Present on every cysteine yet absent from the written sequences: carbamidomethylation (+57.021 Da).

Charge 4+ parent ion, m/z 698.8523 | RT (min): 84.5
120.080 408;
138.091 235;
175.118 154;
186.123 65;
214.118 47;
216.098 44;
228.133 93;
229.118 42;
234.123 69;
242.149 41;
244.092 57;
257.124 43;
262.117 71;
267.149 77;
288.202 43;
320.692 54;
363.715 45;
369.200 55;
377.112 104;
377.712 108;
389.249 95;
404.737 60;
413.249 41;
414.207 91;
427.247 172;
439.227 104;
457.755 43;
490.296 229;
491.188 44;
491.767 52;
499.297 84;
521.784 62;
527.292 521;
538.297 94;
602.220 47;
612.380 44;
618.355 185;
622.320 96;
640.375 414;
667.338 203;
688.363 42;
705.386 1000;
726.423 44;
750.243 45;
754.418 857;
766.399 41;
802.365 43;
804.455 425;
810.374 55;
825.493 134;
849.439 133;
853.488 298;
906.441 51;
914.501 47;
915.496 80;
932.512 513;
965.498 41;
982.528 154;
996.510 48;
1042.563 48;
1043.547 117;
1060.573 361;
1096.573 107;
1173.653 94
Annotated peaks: [(175.12, "y1"), (288.20, "y2"), (389.25, "y3"), (490.30, "y4"), (618.36, "y5"), (705.39, "y6"), (804.46, "y7"), (932.51, "y8"), (1060.57, "y9"), (1173.65, "y10"), (414.21, "b4"), (527.29, "b5"), (640.38, "b6"), (320.69, "b6(2+)"), (754.42, "b7"), (377.71, "b7(2+)"), (853.49, "b8"), (427.25, "b8(2+)"), (982.53, "b9"), (491.77, "b9(2+)"), (1096.57, "b10"), (622.32, "b11(2+)"), (810.37, "b14(2+)"), (186.12, "y3-H2O(2+)"), (688.36, "y6-NH3"), (914.50, "y8-H2O"), (457.76, "y8-H2O(2+)"), (1042.56, "y9-H2O"), (1043.55, "y9-NH3"), (521.78, "y9-H2O(2+)"), (369.20, "b7-NH3(2+)"), (965.50, "b9-NH3"), (499.30, "a5"), (612.38, "a6"), (726.42, "a7"), (825.49, "a8"), (214.12, "internal NV"), (216.10, "internal SQ"), (228.13, "internal LN"), (229.12, "internal VE"), (234.12, "internal NF-CO"), (242.15, "internal IQ"), (244.09, "internal EN"), (257.12, "internal QQ"), (262.12, "internal NF"), (377.11, "internal NDM(ox)"), (491.19, "internal NFND"), (120.08, "immonium F")]
ID: ARDAILNVENFNDM(ox)IQQVSQTTLR
Confidence: 99%
Modifications: oxidation on M14; Molecular formula: C117H194N36O41S; Share of listed intensity explained: 86%; Backbone bonds with an ion: 18 of 23; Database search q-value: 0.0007; Protein: Stomatin-like protein (NVIE_014050, A0A060HG84); Position in protein: 136-159

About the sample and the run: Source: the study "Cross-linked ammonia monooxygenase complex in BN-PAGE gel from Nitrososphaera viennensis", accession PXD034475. Taxon: Nitrososphaera viennensis EN76. Recorded for this sample: strain: EN76; material: membrane protein complex (ammonia monooxygenase band); treatment: DSSO cross-linking; medium: freshwater medium with ammonium chloride and pyruvate, continuous culture; extract: DDM membrane extract, BN-PAGE band 7. Proteins were subjected to digestion with trypsin. The peptide ions were fragmented by HCD; the mass spectrometer was Q Exactive HF.